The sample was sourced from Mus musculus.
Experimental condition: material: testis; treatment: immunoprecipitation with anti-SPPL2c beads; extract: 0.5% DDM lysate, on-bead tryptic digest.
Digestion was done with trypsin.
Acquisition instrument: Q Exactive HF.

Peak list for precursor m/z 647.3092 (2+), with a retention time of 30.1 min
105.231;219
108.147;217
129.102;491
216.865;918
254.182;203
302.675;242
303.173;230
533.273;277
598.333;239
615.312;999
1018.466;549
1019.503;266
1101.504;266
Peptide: KM[Oxidation]NELETEQR
Probability: 0.90
Alternative assignments: -
PTMs: oxidation on M2 | Molecular formula: C51H88N16O21S | Calculated mass: 1292.6031 Da | Mass error: +0.6 ppm | Matched intensity: 45% | From protein: Protein Hook homolog 1 (Hook1, Q8BIL5) | Species: Mus musculus | Observed mass: 1292.604 Da | Order not shown by the fragments: K1-M2, N3-E6, T7-E8, Q9-R10
Matched peaks:
y2	303.173
y4	533.273
precursor-CH4SO^2	615.312
y8	1018.466
b9-H2O	1101.504